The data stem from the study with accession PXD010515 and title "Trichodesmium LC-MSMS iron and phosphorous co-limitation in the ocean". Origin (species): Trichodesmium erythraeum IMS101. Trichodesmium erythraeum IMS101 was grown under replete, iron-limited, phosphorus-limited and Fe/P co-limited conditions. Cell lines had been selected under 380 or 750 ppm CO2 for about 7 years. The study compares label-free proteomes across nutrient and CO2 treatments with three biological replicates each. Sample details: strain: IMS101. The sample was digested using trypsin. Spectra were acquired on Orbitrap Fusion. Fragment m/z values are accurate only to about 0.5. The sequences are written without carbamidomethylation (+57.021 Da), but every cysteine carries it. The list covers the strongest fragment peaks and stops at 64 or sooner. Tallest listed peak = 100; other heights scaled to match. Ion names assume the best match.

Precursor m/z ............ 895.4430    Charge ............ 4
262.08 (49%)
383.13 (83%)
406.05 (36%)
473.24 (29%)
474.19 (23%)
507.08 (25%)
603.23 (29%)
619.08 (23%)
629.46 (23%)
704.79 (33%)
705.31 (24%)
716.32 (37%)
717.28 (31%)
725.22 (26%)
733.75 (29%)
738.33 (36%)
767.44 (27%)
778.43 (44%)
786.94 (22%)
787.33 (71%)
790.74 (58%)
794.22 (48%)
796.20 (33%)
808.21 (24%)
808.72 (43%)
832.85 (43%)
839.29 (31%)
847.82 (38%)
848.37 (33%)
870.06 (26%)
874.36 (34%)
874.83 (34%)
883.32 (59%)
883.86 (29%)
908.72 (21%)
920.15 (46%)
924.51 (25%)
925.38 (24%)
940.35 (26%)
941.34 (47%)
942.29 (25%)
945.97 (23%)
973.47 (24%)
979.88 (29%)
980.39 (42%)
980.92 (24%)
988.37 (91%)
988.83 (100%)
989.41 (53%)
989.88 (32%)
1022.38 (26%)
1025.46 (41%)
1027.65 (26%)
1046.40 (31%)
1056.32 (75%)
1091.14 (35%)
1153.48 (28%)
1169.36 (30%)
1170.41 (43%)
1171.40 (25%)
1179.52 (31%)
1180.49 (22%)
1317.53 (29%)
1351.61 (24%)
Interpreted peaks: 603.23 [y5], 716.32 [y6 +L], 787.33 [y7 +A], 924.51 [y8 +H], 1025.46 [y9 +T], 1153.48 [y10 +Q], 1351.61 [y12 +PT], 704.79 [y13^2 +G], 847.82 [y16^2 +DNG], 883.32 [y17^2 +A], 940.35 [y18^2 +L], 988.83 [y19^2 +P], 1046.40 [y20^2 +D], 1179.52 [y23^2 +PGL], 786.94 [y23^3], 262.08 [y2 or b2], 979.88 [y19-NH3^2 or y19-H2O^2]
Plausible peptides: {"FNATSDITGVTNPGLDPLADNGGPTQTHALQNVSR": "99%"}
Modifications: none
Monoisotopic mass: 3577.7397 Da
Error: +0.9 ppm
Share of listed intensity explained: 29%
Protein's organism: Trichodesmium erythraeum
Measured neutral mass: 3577.743 Da